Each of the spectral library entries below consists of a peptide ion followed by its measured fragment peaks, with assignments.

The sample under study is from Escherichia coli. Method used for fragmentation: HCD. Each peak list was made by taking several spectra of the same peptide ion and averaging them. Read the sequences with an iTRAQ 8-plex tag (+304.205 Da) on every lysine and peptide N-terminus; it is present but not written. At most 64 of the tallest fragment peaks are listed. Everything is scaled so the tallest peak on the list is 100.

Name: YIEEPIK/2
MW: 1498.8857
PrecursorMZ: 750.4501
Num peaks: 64
101.089 4
102.056 5 Imm-E
129.103 6
136.077 8 Imm-Y
139.087 22
141.094 17
141.103 14
143.102 30
143.110 8
145.101 31
145.111 21
147.110 28
149.117 21
157.098 10
159.105 7
161.112 12
163.099 6
163.112 15
165.119 10
166.103 9
183.150 12
188.111 8
188.153 5
201.184 98
203.185 30
205.192 38
219.195 62
221.196 18
223.202 21
233.133 6
251.144 6
259.094 4
304.230 9
305.211 32 whole tag
376.248 6
382.176 5
440.281 28 a1
451.318 59 y1
467.275 5
468.276 100 b1
538.351 7
553.367 7 a2
564.403 5 y2
581.361 30 b2
608.329 11
661.457 50 y3
672.850 15
682.413 5 a3
710.405 31 b3
722.385 9
732.473 4
771.919 5
772.503 7
790.503 8 y4
811.454 8 a4
839.448 37 b4
901.530 5 y5-H2O
919.543 11 y5
936.502 6 b5
1032.627 14 y6
1049.585 8 b6
1195.694 40
1281.718 7
1357.802 4
Match probability: 99%